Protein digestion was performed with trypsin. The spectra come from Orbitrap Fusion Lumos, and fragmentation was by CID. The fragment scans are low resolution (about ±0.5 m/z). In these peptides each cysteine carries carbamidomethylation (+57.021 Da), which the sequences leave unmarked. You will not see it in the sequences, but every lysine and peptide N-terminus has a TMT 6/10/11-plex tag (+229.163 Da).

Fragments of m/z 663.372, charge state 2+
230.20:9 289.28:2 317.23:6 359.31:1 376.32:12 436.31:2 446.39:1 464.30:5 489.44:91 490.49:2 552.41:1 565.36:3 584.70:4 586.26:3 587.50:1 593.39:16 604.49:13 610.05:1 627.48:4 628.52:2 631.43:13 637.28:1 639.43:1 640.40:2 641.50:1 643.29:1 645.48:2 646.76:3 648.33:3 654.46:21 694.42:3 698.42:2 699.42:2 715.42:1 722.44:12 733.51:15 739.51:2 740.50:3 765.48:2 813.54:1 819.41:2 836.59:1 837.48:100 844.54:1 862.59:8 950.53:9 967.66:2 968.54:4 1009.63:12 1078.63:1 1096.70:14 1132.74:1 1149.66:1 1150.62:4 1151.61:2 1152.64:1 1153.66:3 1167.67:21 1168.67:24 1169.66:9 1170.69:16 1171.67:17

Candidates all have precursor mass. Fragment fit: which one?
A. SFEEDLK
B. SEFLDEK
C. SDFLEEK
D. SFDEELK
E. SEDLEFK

A, peptide SFEEDLK. Matched b and y ions per candidate: 12 for A, 7 for B, 4 for C, 8 for D and 6 for E.

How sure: confident
Explained peaks: 376.32 = y1, 489.44 = y2, 604.49 = y3, 733.51 = y4, 862.59 = y5, 1009.63 = y6, 317.23 = b1, 464.30 = b2, 593.39 = b3, 722.44 = b4, 837.48 = b5, 950.53 = b6, 819.41 = b5-H2O, 565.36 = a3, 694.42 = a4, 654.46 = precursor-H2O++, 490.49 = y2 13C